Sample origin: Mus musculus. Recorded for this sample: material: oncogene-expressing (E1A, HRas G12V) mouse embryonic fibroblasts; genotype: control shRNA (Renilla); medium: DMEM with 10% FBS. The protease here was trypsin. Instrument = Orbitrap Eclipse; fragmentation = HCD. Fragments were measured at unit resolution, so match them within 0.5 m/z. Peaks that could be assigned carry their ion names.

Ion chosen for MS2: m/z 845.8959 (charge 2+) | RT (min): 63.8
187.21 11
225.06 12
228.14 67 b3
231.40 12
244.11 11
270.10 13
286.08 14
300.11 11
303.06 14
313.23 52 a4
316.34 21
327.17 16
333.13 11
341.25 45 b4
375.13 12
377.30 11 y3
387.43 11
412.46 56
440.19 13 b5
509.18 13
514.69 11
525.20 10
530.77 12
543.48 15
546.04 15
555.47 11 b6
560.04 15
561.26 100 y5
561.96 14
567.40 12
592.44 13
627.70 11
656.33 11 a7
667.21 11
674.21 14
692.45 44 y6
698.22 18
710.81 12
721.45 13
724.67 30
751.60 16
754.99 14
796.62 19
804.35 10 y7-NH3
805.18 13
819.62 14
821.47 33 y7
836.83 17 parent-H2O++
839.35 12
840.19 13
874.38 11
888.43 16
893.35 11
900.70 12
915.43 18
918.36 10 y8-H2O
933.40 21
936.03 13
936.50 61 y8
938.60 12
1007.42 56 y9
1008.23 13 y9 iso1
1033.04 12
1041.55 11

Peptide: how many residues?
Peptide length = 16 residues.

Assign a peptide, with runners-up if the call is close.
1. GLGLVDEADEMPSTEK	secure, 99%

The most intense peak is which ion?
The signal at m/z 561.26 is annotated y5: the last 5 residues (PSTEK), charge 1+.